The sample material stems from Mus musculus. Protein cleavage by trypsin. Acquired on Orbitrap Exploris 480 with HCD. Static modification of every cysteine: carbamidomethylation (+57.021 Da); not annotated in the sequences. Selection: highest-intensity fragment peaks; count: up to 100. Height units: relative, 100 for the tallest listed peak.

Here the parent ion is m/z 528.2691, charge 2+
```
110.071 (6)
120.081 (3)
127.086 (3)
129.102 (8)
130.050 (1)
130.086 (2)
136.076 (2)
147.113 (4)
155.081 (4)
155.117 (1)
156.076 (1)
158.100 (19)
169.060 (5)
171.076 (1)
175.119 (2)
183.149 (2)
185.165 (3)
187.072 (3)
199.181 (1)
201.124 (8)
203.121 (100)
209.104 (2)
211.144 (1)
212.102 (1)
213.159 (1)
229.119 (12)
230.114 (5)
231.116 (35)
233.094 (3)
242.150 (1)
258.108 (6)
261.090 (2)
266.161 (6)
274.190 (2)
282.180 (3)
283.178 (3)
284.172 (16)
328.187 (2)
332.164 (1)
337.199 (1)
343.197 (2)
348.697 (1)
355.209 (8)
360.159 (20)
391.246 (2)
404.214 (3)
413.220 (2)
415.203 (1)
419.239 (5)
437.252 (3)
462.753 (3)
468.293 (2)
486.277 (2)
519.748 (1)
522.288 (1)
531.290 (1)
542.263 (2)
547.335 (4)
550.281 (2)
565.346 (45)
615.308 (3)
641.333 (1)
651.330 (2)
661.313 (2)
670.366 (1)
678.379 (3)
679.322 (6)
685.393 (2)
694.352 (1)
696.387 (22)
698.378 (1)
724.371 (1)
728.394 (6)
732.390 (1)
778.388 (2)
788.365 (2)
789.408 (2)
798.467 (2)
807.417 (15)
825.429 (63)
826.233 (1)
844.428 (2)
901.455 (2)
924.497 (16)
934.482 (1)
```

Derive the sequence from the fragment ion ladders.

Precursor m/z 528.2691, charge 2+, neutral mass 1054.524 Da.

We read the y series from the C-terminus, starting from water plus a proton (19.018):
y1 147.113: +128.095 = K
y2 284.172: +137.059 = H
y3 355.209: +71.037 = A
y4 468.293: +113.084 = L/I
y5 565.346: +97.053 = P
y6 696.387: +131.041 = M
y7 825.429: +129.042 = E
y8 924.497: +99.068 = V
Final y -> MH+: 131.03 = M

Stepping through the b ions from the N-terminus, beginning from a proton (1.007):
b2 231.116: +230.109 = maybe E + T, or M + V; order not shown
b3 360.159: +129.043 = E

It matches MVEMPLAHK, which is 1054.530 Da by calculation. Caveat: nothing in these steps tells L from I.

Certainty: fairly high
Ions assigned: 110.071 Imm-H; 129.102 y1-H2O; 130.086 y1-NH3; 147.113 y1; 183.149 int. PL-CO; 201.124 int. VE-CO; 203.121 a2; 209.104 int. AH; 211.144 int. PL; 229.119 int. VE; 231.116 b2; 233.094 int. EM-CO; 261.090 int. EM; 266.161 y2-H2O; 282.180 int. PLA; 283.178 y5++; 284.172 y2; 332.164 a3; 337.199 y3-H2O; 348.697 y6++; 355.209 y3; 360.159 b3; 404.214 y7-H2O++; 413.220 y7++; 419.239 int. PLAH; 462.753 y8++; 468.293 y4; 565.346 y5; 696.387 y6; 807.417 y7-H2O; 825.429 y7; 924.497 y8